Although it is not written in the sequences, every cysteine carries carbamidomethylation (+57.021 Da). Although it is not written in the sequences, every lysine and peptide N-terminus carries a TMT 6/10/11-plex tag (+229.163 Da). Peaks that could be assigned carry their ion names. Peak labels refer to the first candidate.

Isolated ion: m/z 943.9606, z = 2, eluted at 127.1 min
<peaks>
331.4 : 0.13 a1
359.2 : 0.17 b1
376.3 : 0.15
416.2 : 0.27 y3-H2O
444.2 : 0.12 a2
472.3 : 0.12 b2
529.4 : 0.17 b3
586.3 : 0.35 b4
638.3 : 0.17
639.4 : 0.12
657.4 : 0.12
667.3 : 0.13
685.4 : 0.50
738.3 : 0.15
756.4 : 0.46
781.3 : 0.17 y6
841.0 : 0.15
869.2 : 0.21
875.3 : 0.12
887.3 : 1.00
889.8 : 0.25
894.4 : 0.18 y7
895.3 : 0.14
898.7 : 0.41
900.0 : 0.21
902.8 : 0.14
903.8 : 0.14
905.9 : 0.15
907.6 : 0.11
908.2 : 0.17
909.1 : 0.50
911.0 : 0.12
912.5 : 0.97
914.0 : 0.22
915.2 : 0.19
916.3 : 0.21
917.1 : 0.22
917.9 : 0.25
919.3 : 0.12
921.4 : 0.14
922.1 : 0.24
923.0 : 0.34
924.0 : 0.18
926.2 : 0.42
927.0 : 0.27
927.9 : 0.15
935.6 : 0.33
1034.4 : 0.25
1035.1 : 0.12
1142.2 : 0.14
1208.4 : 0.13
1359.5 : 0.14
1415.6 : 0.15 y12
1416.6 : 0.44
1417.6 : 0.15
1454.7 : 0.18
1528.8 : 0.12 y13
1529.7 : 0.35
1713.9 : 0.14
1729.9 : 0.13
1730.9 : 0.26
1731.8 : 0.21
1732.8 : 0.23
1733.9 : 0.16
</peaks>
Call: EIGGCCSLTVFCVR
Confidence: good
Next best: none close
Molecular formula: C76[13C]4H132N21[15N]O24S3
Error: +0.8 ppm
Matched intensity: 13%
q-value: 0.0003
Source protein: Leucine-rich repeat-containing protein 1 (LRRC1, Q9BTT6)
Organism: Homo sapiens

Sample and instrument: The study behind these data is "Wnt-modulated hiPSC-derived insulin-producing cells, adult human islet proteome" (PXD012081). This sample is of Homo sapiens origin. Recorded for this sample: run type: fraction series; material: hiPSC-derived pancreatic endocrine cells and adult pancreatic islets (mixed in TMT pool); extract: basic pH reversed-phase peptide fraction. Digestion of the proteins employed trypsin. The measurements used Orbitrap Fusion as the mass spectrometer and CID for fragmentation. Fragment tolerance: 0.5 m/z.